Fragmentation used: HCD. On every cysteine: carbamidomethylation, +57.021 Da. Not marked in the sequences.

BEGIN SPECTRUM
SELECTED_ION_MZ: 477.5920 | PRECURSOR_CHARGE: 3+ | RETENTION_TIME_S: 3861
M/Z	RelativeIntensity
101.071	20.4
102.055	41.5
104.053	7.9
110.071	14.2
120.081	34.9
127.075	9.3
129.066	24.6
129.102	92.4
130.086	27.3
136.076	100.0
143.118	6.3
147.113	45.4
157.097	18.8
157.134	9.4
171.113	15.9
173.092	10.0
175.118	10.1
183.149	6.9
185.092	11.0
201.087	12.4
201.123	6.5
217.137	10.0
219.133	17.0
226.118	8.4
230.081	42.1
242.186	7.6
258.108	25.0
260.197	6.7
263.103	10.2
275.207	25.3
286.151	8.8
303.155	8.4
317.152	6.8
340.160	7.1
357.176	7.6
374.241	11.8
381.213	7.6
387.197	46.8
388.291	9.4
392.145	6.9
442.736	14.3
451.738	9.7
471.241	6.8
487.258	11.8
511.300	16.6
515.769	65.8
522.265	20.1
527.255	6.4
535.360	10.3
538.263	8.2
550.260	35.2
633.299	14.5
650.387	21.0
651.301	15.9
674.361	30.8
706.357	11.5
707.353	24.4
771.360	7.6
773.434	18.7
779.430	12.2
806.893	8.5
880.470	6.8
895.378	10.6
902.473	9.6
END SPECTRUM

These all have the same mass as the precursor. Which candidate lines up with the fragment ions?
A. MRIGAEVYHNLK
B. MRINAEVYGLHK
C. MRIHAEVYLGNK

Answer: A (MRIGAEVYHNLK). Tally of matched b and y ions: 11 for A, 3 for B and 3 for C.

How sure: confident, 99%
Annotated peaks: immonium E = 102.055, immonium M = 104.053, immonium H = 110.071, y(1)-H2O = 129.102, y(1)-NH3 = 130.086, immonium Y = 136.076, y(1) = 147.113, b(3)++ = 201.123, y(2)-H2O = 242.186, int GAE = 258.108, y(2) = 260.197, int GAEV = 357.176, y(3) = 374.241, y(7)-H2O++ = 442.736, y(7)++ = 451.738, y(8)++ = 487.258, y(4) = 511.300, y(9)++ = 515.769, y(5) = 674.361, y(6) = 773.434, y(7) = 902.473